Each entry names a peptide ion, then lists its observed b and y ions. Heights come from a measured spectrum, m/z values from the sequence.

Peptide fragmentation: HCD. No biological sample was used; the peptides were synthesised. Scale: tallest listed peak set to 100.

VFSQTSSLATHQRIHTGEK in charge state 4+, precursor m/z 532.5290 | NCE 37
(147.113, 83%) "y1"
(247.144, 23%) "b2"
(276.155, 19%) "y2"
(333.177, 32%) "y3"
(334.176, 15%) "b3"
(434.225, 64%) "y4"
(553.297, 34%) "y9++"
(571.283, 25%) "y5"
(603.821, 25%) "y10++"
(639.339, 74%) "y11++"
(650.314, 11%) "b6"
(684.367, 26%) "y6"
(695.881, 31%) "y12++"
(739.397, 60%) "y13++"
(782.913, 66%) "y14++"
(833.437, 100%) "y15++"
(940.982, 13%) "y17++"
(968.527, 19%) "y8"
(1105.586, 25%) "y9"
(1206.634, 24%) "y10"
(1277.671, 15%) "y11"

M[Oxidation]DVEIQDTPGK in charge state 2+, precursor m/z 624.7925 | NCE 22
(147.113, 3%) "y1"
(204.134, 5%) "y2"
(263.070, 48%) "b2"
(301.187, 67%) "y3"
(362.138, 75%) "b3"
(402.235, 21%) "y4"
(491.181, 39%) "b4"
(493.761, 3%) "y9++"
(517.262, 21%) "y5"
(604.265, 24%) "b5"
(645.320, 49%) "y6"
(732.323, 9%) "b6"
(758.404, 47%) "y7"
(847.350, 12%) "b7"
(887.447, 100%) "y8"
(948.398, 30%) "b8"
(986.515, 37%) "y9"
(1045.451, 2%) "b9"
(1101.542, 10%) "y10"

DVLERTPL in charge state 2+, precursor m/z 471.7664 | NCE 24
(132.102, 1%) "y1"
(215.103, 67%) "b2"
(229.155, 27%) "y2"
(307.169, 1%) "b5++"
(328.187, 10%) "b3"
(330.202, 3%) "y3"
(357.693, 2%) "b6++"
(364.719, 57%) "y6++"
(406.219, 2%) "b7++"
(414.253, 2%) "y7++"
(457.229, 1%) "b4"
(486.303, 13%) "y4"
(613.330, 3%) "b5"
(615.346, 42%) "y5"
(714.378, 16%) "b6"
(728.430, 100%) "y6"
(811.431, 1%) "b7"
(827.499, 1%) "y7"

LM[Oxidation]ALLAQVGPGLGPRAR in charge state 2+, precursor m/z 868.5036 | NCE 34
(175.119, 96%) "y1"
(246.156, 21%) "y2"
(261.127, 66%) "b2"
(332.164, 100%) "b3"
(412.248, 18%) "y8++"
(440.759, 10%) "y9++"
(445.248, 34%) "b4"
(490.293, 22%) "y10++"
(554.323, 21%) "y11++"
(556.331, 14%) "y5"
(589.841, 35%) "y12++"
(646.383, 39%) "y13++"
(702.925, 38%) "y14++"
(738.444, 75%) "y15++"
(823.490, 49%) "y8"
(880.511, 100%) "y9"
(979.580, 47%) "y10"
(1107.638, 42%) "y11"
(1178.675, 69%) "y12"
(1291.759, 32%) "y13"

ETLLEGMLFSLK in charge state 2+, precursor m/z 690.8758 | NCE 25
(147.113, 8%) "y1"
(231.098, 16%) "b2"
(260.197, 4%) "y2"
(344.182, 32%) "b3"
(347.229, 17%) "y3"
(457.266, 13%) "b4"
(494.297, 16%) "y4"
(519.289, 8%) "y9++"
(575.831, 8%) "y10++"
(586.308, 8%) "b5"
(607.381, 15%) "y5"
(643.330, 2%) "b6"
(738.422, 9%) "y6"
(774.370, 3%) "b7"
(795.443, 100%) "y7"
(887.454, 2%) "b8"
(924.486, 100%) "y8"
(1034.523, 1%) "b9"
(1037.570, 49%) "y9"
(1121.555, 2%) "b10"
(1150.654, 21%) "y10"
(1234.639, 3%) "b11"